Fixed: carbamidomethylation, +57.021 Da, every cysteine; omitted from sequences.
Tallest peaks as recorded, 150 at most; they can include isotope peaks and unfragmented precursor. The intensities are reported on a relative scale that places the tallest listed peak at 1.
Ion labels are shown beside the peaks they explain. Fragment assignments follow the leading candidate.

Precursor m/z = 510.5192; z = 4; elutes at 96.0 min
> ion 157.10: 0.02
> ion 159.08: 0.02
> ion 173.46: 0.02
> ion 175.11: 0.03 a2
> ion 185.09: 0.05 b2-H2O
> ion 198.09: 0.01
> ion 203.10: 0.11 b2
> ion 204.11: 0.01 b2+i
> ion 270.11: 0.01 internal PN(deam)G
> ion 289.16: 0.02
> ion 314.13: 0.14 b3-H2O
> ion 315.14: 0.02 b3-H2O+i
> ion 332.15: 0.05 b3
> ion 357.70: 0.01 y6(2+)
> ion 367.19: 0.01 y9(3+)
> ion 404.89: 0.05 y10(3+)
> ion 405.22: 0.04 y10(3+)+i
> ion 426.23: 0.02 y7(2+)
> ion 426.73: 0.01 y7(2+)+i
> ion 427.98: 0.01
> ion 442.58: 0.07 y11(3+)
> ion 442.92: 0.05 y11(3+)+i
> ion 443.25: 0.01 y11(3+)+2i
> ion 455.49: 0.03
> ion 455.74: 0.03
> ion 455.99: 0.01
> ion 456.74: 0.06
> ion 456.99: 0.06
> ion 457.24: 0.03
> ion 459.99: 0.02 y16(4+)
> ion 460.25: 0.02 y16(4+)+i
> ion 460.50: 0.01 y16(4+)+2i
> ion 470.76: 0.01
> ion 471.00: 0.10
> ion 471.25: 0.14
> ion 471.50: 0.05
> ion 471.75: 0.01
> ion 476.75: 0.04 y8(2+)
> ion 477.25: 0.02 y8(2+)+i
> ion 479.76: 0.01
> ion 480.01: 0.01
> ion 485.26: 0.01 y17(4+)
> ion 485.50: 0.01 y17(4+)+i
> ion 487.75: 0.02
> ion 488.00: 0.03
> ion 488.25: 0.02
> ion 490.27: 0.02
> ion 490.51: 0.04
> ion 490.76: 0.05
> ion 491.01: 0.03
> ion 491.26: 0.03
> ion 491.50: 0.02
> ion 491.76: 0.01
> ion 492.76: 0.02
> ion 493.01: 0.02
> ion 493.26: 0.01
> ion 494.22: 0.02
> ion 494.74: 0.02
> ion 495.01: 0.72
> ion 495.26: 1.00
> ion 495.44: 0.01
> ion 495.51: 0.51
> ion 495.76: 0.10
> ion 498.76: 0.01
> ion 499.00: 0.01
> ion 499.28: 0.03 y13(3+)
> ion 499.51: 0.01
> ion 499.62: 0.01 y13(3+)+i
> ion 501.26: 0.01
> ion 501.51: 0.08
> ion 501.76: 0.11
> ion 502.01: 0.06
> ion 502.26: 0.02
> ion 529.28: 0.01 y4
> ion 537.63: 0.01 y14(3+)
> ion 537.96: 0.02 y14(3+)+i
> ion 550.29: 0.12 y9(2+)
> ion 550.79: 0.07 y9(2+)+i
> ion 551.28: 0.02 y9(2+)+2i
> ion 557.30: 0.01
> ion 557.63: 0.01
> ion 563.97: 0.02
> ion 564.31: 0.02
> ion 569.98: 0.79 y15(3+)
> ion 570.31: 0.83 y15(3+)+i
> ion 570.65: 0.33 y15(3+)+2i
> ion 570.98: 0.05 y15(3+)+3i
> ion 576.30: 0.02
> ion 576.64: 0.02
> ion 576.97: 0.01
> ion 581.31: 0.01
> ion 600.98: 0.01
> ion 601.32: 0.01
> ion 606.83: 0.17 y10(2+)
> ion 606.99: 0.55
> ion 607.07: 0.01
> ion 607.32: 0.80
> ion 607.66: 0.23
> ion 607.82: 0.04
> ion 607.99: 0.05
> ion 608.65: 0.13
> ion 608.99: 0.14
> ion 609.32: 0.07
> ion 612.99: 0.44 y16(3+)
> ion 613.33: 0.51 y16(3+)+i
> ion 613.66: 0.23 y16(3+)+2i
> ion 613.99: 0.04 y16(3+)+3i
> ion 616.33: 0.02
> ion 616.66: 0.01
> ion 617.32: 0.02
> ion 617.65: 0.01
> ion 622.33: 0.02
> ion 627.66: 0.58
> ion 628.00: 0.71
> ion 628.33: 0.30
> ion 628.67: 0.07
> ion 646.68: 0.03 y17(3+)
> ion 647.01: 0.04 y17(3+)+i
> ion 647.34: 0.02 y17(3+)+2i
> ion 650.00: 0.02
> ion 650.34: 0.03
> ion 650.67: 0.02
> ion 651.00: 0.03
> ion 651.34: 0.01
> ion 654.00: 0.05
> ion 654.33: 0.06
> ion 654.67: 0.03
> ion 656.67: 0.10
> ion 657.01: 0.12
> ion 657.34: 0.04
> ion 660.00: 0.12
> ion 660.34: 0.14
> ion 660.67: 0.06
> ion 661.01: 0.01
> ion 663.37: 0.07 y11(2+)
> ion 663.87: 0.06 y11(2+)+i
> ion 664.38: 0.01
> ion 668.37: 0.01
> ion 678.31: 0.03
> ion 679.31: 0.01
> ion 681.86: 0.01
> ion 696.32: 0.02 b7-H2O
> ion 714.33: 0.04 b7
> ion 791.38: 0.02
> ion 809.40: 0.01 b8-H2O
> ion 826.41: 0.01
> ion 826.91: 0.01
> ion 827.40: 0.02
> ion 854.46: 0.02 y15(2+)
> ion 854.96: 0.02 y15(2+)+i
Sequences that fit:
1. TTEPN(deam)GLILFTHGKPQER [0.95]
Modified residues: deamidation on N5; Monoisotopic mass: 2038.0484 Da; Mass error: -0.3 ppm; Explained intensity: 36%; Order not shown by the fragments: G6-L7, G13-K14, P15-R18

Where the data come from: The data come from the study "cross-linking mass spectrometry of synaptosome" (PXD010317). Taxonomy: Mus musculus. The proteins had been digested by trypsin. These are CID spectra acquired on LTQ Orbitrap Elite.